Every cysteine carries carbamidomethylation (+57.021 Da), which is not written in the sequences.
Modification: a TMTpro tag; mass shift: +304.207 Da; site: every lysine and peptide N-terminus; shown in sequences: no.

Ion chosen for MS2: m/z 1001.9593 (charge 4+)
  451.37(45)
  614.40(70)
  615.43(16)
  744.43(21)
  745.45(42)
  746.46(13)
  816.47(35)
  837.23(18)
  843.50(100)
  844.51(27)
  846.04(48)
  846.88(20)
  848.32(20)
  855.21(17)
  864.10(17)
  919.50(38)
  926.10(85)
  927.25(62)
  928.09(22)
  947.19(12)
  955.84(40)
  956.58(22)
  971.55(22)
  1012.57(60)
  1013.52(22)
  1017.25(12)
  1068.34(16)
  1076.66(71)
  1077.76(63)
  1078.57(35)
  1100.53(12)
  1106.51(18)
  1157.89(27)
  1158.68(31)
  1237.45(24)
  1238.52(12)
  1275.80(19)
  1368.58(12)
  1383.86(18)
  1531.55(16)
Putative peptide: NDPLVQEN[Deamidated]GCEEYGIMCPMEEVMSAAMYK 75%
Precursor neutral mass: 4003.808 Da
Fragment annotation: 843.50 b5+ | 926.10 y13++ | 1076.66 y16++ | 614.40 y2+ | 1012.57 b15++ | 846.04 y12++ or b12++ | 451.37 y1+ | 745.45 y3+ | 955.84 b14++ | 816.47 y4+ | 1157.89 b17++ or y17++ | 844.51 b5+ isotope | 956.58 y6-H2O+ | 971.55 b6+ | 744.43 b4+ | 615.43 y2+ isotope | 746.46 y3+ isotope | 947.19 b14-H2O++ | 1100.53 b7+

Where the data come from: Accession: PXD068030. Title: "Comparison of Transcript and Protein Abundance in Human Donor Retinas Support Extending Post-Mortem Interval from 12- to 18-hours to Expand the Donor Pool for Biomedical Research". Sample from Homo sapiens. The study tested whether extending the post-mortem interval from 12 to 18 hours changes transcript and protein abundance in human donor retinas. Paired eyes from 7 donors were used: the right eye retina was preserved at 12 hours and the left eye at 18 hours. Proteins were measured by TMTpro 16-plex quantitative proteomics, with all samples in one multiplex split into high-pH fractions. Experimental condition: material: retina (macular punch inferior to fovea); mixed in multiplex: post-mortem interval 12 h and 18 h, 7 donors; fraction: high pH fraction 25% acetonitrile. Digested with trypsin. Data were collected with CID fragmentation on Orbitrap Eclipse. Low-resolution MS/MS; allow 0.5 m/z on fragment masses.